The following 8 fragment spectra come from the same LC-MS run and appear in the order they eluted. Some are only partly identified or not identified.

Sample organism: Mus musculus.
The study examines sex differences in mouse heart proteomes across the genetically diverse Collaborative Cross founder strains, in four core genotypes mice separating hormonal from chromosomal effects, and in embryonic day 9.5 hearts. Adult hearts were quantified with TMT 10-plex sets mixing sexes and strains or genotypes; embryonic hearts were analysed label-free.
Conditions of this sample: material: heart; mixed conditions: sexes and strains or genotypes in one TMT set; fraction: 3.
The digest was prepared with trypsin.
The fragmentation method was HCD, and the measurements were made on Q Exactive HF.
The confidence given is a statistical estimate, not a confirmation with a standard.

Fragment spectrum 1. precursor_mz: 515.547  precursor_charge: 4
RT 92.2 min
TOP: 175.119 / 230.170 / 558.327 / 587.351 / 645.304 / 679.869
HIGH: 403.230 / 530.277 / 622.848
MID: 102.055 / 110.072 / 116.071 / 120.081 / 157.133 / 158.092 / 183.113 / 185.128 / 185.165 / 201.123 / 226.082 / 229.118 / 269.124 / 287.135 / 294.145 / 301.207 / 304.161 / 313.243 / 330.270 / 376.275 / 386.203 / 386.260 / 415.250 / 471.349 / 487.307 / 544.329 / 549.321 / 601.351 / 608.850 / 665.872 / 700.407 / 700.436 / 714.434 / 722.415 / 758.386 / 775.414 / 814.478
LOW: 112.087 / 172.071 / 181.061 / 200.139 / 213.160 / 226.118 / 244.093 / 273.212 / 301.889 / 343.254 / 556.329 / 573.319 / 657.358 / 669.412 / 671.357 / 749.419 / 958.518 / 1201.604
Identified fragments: 175.119 y1 +R, 304.161 y2 +E, 403.230 y3 +V, 587.351 y5 +AI, 700.436 y6 +I, 814.478 y7 +N, 301.207 b1 +[TMT6plex]-A, 415.250 b2 +N, 530.277 b3 +D, 645.304 b4 +D, 758.386 b5 +L, 558.327 b6++ +K[TMT6plex], 622.848 b7++ +E, 679.869 b8++ +N, 158.092 y1-NH3, 287.135 y2-NH3, 386.203 y3-NH3, 549.321 b6-H2O++, 671.357 b8-NH3++, 273.212 a1, 157.133 IA-CO internal, 185.128 IA internal, 185.165 IV-CO internal, 201.123 DL-CO internal, 213.160 IV internal, 226.082 EN-H2O internal, 229.118 DL internal, 244.093 EN internal, 471.349 LK[TMT6plex] internal, 487.307 K[TMT6plex]E internal, 601.351 K[TMT6plex]EN internal, 714.434 LK[TMT6plex]EN internal, 102.055 immonium E, 112.087 immonium R-NH3, 230.170 cleaved tag
First choice: [TMT6plex]-ANDDLK[TMT6plex]ENIAIVER as its M+1 isotope
Certainty: 0.99
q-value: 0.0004 | Measured neutral mass: 2058.159 Da (M+1 peak)

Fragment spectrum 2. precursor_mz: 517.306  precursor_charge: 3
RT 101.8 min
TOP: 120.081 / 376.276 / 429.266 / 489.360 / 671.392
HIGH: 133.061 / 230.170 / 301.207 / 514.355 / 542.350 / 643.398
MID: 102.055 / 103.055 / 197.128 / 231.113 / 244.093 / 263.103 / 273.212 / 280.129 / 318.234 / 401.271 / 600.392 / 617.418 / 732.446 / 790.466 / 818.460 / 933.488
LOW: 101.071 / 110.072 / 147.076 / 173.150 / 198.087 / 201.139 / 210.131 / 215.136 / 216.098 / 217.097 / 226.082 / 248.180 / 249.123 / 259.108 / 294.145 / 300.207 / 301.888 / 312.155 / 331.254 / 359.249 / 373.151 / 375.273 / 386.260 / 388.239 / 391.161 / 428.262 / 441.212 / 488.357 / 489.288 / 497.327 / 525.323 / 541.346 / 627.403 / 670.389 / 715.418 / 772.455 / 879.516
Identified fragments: 376.276 y1 +K[TMT6plex], 489.360 y2 +I, 617.418 y3 +Q, 732.446 y4 +N[Deamidated], 879.516 y5 +F, 301.207 b1 +[TMT6plex]-A, 429.266 b2 +Q, 542.350 b3 +L, 671.392 b4 +E, 818.460 b5 +F, 933.488 b6 +N[Deamidated], 359.249 y1-NH3, 600.392 y3-NH3, 715.418 y4-NH3, 525.323 b3-NH3, 273.212 a1, 401.271 a2, 514.355 a3, 643.398 a4, 790.466 a5, 216.098 N[Deamidated]Q-CO internal, 244.093 N[Deamidated]Q internal, 263.103 FN[Deamidated] internal, 391.161 FN[Deamidated]Q internal, 101.071 immonium Q, 102.055 immonium E, 120.081 immonium F, 230.170 cleaved tag
First choice: [TMT6plex]-AQLEFN[Deamidated]QIK[TMT6plex]
Certainty: 0.99
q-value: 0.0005 | Measured neutral mass: 1548.896 Da

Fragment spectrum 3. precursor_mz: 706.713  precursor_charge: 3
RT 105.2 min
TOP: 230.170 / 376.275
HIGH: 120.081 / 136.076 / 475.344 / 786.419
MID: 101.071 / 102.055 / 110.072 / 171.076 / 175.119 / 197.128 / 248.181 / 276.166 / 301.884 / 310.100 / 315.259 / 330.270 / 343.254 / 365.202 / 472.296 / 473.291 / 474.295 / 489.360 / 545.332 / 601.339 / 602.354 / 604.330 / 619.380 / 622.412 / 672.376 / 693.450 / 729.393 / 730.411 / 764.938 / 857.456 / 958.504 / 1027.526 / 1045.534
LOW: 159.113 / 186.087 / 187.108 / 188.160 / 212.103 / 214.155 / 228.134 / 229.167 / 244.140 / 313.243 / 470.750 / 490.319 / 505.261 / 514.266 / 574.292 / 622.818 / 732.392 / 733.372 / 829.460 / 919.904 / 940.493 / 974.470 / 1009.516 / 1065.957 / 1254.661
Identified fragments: 376.275 y1 +K[TMT6plex], 473.291 y2 +N[Ammonia-loss], 604.330 y3 +M, 733.372 y4 +E, 343.254 b1 +[TMT6plex]-L, 472.296 b2 +E, 601.339 b3 +E, 672.376 b4 +A, 729.393 b5 +G, 786.419 b6 +G, 857.456 b7 +A, 958.504 b8 +T, 1045.534 b9 +S, 622.818 y9-NH3++, 940.493 b8-H2O, 1027.526 b9-H2O, 1254.661 b11-H2O, 315.259 a1, 829.460 a7, 186.087 AGG internal, 101.071 immonium Q, 102.055 immonium E, 230.170 cleaved tag
First choice: [TMT6plex]-LEEAGGATSVQIEMN[Ammonia-loss]K[TMT6plex]
Certainty: 0.65
Measured neutral mass: 2117.117 Da

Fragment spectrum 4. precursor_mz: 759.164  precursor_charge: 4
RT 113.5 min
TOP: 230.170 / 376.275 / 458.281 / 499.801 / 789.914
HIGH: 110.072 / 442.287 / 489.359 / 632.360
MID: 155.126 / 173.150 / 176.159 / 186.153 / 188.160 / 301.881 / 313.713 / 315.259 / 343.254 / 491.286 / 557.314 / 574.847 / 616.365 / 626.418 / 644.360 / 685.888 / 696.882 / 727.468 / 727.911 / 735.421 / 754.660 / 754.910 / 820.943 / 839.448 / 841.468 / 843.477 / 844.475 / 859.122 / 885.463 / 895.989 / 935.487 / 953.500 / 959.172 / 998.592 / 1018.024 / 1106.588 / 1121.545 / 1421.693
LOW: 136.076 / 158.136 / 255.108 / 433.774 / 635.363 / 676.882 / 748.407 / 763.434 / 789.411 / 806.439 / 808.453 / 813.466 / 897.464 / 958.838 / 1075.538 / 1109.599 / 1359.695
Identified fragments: 376.275 y1 +K[TMT6plex], 489.359 y2 +I, 626.418 y3 +H, 313.713 y3++, 727.468 y4 +T, 442.287 y5++ +R, 998.592 y6 +D, 499.801 y6++, 557.314 y7++ +D, 727.911 y10++ +VLE, 820.943 y12++ +AD, 885.463 y13++ +E, 859.122 y17+++, 897.464 y18+++ +D, 343.254 b1 +[TMT6plex]-I, 458.281 b2 +D, 644.360 b3 +W, 574.847 b5++ +FK[TMT6plex], 632.360 b6++ +D, 696.882 b7++ +E, 789.914 b9++ +AD, 839.448 b10++ +V, 895.989 b11++ +L, 1018.024 b13++ +ED, 1075.538 b14++ +D, 433.774 y5-NH3++, 491.286 y6-NH3++, 315.259 a1, 616.365 a3, 754.660 p-NH3++++, 806.439 DWFK[TMT6plex] internal, 110.072 immonium H, 230.170 cleaved tag, 754.910 p-NH3++++ M+1
First choice: [TMT6plex]-IDWFK[TMT6plex]DEADVLEDDRTHIK[TMT6plex] as its M+1 isotope
Certainty: 0.99
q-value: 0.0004 | Species: Mus musculus | Measured neutral mass: 3032.627 Da (M+1 peak)

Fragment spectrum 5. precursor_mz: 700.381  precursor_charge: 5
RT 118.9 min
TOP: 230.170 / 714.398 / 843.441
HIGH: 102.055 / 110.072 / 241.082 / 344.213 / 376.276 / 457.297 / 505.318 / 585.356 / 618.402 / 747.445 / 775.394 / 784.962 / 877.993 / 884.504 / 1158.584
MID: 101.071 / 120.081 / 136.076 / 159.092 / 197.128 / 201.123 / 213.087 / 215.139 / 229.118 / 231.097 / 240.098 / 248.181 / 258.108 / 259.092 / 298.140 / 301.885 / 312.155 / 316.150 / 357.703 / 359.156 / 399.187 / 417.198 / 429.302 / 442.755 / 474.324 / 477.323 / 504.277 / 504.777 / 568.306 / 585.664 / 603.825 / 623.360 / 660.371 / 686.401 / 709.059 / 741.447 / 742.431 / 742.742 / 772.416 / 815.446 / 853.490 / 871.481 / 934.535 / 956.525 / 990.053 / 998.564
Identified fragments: 376.276 y1 +K[TMT6plex], 505.318 y2 +E, 618.402 y3 +L, 747.445 y4 +E, 884.504 y5 +H, 442.755 y5++, 784.962 y10++, 877.993 y12++ +GE, 585.664 y12+++, 934.535 y13++ +L, 623.360 y13+++, 998.564 y14++ +Q, 709.059 y15+++ +E, 742.742 y16+++ +T, 344.213 b1 +[TMT6plex]-N, 457.297 b2 +L, 585.356 b3 +Q, 714.398 b4 +E, 843.441 b5 +E, 956.525 b6 +I, 1158.584 b8 +SD, 990.053 y14-NH3++, 429.302 a2, 686.401 a4, 815.446 a5, 197.128 LT-H2O internal, 201.123 IS internal, 213.087 TE-H2O internal, 215.139 LT internal, 229.118 DL internal, 231.097 TE internal, 240.098 QE-H2O internal, 241.082 EE-H2O internal, 258.108 QE internal, 259.092 EE internal, 298.140 ISD-H2O internal, 316.150 ISD internal, 359.156 TEQ internal, 417.198 SDLT internal, 101.071 immonium Q, 102.055 immonium E, 110.072 immonium H, 230.170 cleaved tag
First choice: [TMT6plex]-NLQEEISDLTEQLGEGGK[TMT6plex]NVHELEK[TMT6plex] as its M+1 isotope
Certainty: 0.99
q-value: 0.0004 | Species: Mus musculus | Measured neutral mass: 3496.869 Da (M+1 peak)

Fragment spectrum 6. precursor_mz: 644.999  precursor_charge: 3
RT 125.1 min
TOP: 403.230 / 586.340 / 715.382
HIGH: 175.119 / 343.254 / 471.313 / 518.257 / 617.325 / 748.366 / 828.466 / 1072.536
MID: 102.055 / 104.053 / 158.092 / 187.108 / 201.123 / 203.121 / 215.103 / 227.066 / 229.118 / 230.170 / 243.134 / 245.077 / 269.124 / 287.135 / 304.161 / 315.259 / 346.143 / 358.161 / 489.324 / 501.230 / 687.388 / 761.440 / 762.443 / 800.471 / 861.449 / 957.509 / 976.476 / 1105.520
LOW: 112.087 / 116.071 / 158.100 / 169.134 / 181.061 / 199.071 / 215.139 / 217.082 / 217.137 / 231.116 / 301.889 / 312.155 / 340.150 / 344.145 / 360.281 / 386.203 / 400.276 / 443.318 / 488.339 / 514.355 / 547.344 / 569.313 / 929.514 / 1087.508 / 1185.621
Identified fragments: 175.119 y1 +R, 304.161 y2 +E, 403.230 y3 +V, 518.257 y4 +D, 617.325 y5 +V, 748.366 y6 +M, 861.449 y7 +L, 976.476 y8 +D, 1105.520 y9 +E, 343.254 b1 +[TMT6plex]-L, 471.313 b2 +Q, 586.340 b3 +N[Deamidated], 715.382 b4 +E, 828.466 b5 +I, 957.509 b6 +E, 1072.536 b7 +D, 1185.621 b8 +L, 158.092 y1-NH3, 287.135 y2-NH3, 386.203 y3-NH3, 501.230 y4-NH3, 1087.508 y9-H2O, 569.313 b3-NH3, 315.259 a1, 443.318 a2, 687.388 a4, 800.471 a5, 929.514 a6, 187.108 VD-CO internal, 201.123 DL-CO internal, 203.121 MV-CO internal, 215.103 VD internal, 215.139 EI-CO internal, 217.082 N[Deamidated]E-CO internal, 227.066 N[Deamidated]E-H2O internal, 229.118 DL internal, 231.116 MV internal, 243.134 EI internal, 245.077 N[Deamidated]E internal, 340.150 N[Deamidated]EI-H2O internal, 344.145 DVE internal, 346.143 MVD internal, 358.161 N[Deamidated]EI internal, 102.055 immonium E, 104.053 immonium M, 112.087 immonium R-NH3, 230.170 cleaved tag
First choice: [TMT6plex]-LQN[Deamidated]EIEDLMVDVER
Certainty: 0.99
Measured neutral mass: 1931.975 Da

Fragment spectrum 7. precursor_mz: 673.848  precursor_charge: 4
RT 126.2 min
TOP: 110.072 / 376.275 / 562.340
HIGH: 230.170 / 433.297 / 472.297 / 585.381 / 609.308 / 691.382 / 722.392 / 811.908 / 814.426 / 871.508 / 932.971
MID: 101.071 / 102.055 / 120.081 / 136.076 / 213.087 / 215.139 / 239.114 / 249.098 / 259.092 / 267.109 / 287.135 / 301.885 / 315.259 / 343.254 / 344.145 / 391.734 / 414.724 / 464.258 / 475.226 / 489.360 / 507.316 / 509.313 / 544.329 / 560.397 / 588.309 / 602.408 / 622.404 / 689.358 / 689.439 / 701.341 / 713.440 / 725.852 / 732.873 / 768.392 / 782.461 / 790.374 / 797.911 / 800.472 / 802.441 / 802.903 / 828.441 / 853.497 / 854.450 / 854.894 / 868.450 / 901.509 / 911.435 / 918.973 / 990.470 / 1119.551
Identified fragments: 376.275 y1 +K[TMT6plex], 433.297 y2 +G, 562.340 y3 +E, 691.382 y4 +E, 828.441 y5 +H, 414.724 y5++, 725.852 y11++, 790.374 y12++ +E, 854.894 y13++ +E, 911.435 y14++ +L, 990.470 y16++ +SA, 343.254 b1 +[TMT6plex]-L, 472.297 b2 +E, 585.381 b3 +L, 713.440 b4 +Q, 800.472 b5 +S, 871.508 b6 +A, 544.329 y3-H2O, 782.461 b5-H2O, 853.497 b6-H2O, 315.259 a1, 239.114 EH-CO internal, 249.098 EH-H2O internal, 259.092 EE internal, 267.109 EH internal, 287.135 QSA internal, 101.071 immonium Q, 102.055 immonium E, 110.072 immonium H, 230.170 cleaved tag
First choice: [TMT6plex]-LELQSALEEAEASLEHEEGK[TMT6plex] with a sodium ion in place of a proton (+21.982 Da); the site is not settled
Certainty: 0.90
Measured neutral mass: 2691.363 Da

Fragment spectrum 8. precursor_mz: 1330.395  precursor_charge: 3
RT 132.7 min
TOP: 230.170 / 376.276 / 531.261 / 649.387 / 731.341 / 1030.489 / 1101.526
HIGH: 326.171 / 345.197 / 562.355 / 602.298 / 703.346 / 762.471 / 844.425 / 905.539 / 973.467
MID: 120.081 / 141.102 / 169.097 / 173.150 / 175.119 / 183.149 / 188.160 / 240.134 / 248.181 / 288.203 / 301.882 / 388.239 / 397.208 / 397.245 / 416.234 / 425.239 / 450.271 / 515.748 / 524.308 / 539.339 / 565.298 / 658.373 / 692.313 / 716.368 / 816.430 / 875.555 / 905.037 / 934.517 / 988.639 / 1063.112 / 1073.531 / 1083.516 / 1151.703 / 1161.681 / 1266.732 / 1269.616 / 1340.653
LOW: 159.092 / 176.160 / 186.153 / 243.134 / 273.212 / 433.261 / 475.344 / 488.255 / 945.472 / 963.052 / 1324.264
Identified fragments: 376.276 y1 +K[TMT6plex], 562.355 y2 +W, 649.387 y3 +S, 762.471 y4 +I, 875.555 y5 +I, 988.639 y6 +I, 1151.703 y7 +Y, 1266.732 y8 +D, 905.037 y11++ +ANK[TMT6plex], 1161.681 y16++, 1324.264 y19++ +PLD, 345.197 b1 +[TMT6plex]-D, 416.234 b2 +A, 531.261 b3 +D, 602.298 b4 +A, 731.341 b5 +E, 844.425 b6 +I, 973.467 b7 +E, 1030.489 b8 +G, 1101.526 b9 +A, 1269.616 b11 +PA, 1340.653 b12 +A, 1083.516 b9-H2O, 388.239 a2, 703.346 a5, 816.430 a6, 945.472 a7, 1073.531 a9, 141.102 AP-CO internal, 169.097 AP internal, 240.134 APA internal, 243.134 EI internal, 326.171 PLD internal, 397.208 APLD internal, 425.239 PLDV internal, 450.271 PAAPL internal, 524.308 PLDVV internal, 565.298 PAAPLD internal, 658.373 DANK[TMT6plex] internal, 159.092 immonium W, 230.170 cleaved tag, 905.539 y11++ M+1
First choice: [TMT6plex]-DADAEIEGAPAAPLDVVSLDANK[TMT6plex]DYIIISWK[TMT6plex] as its M+2 isotope
Certainty: 0.99
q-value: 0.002 | Species: Mus musculus | Measured neutral mass: 3988.163 Da (M+2 peak)